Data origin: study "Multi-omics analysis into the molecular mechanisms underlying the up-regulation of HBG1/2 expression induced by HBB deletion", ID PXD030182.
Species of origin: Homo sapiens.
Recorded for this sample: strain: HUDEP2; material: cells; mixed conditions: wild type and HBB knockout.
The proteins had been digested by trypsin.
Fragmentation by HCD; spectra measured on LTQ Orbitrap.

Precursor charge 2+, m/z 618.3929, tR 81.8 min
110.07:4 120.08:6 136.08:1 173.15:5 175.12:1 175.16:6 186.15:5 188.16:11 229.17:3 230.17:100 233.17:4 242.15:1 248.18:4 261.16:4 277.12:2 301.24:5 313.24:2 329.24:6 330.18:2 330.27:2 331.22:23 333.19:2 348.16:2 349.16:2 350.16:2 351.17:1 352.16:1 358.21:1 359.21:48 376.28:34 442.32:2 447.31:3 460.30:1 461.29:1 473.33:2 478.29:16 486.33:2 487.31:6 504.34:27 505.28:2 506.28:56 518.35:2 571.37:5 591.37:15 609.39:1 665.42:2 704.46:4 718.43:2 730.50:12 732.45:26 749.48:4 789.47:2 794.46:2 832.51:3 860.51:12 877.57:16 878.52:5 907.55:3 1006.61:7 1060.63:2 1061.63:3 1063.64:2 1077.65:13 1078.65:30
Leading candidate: [TMT6plex]-VIEFAAK[TMT6plex]
Match confidence: high
Modified residues: a TMT 6/10/11-plex tag on the N-terminus and a TMT 6/10/11-plex tag on K7; Mass error: +1.7 ppm; Bonds covered: 6 of 6; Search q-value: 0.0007; Taxon: Homo sapiens; Stretches of unproven order: none
Fragment ions:
whole tag	230.17
y1+	376.28
b6+	860.51
b1+	329.24
imm. F	120.08
a1+	301.24
b3+	571.37
a6+	832.51
y2+	447.31
y6+	907.55
y4+	665.42
b2+	442.32
b4+	718.43
y3+	518.35
y5+	794.46
b5+	789.47
parent-H2O++	609.39